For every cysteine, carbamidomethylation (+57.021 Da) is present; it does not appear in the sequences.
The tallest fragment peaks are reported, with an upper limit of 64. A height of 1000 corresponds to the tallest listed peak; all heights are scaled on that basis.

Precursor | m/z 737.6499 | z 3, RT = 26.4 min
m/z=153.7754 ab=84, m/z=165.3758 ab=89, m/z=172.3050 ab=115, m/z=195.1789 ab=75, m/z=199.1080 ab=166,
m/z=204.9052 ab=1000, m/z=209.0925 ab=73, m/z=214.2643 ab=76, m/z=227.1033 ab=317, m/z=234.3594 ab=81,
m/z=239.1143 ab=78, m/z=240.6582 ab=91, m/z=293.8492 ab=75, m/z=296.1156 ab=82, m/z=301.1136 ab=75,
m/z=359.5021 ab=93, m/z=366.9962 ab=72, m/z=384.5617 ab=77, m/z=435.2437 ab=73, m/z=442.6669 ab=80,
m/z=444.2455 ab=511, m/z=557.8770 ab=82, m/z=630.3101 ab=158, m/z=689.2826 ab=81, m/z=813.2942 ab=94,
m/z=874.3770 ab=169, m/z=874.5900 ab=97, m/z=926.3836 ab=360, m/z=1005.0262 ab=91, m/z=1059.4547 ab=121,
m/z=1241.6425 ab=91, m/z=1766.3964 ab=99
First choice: THQETEAEPEGQDEGEPAEK 90%
Molecular formula: C89H135N25O41
Theoretical neutral mass: 2209.9247 Da
Error: +1.4 ppm
Intensity explained: 30%
Bonds covered: 6 of 19
Interpreted peaks: y4 = 444.2455 | b8 = 926.3836 | y8 = 874.3770 | y6 = 630.3101 | y10 = 1059.4547 | b2 = 239.1143 | internal GQD = 301.1136

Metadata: Proteins were subjected to digestion with trypsin. Which instrument? Q Exactive.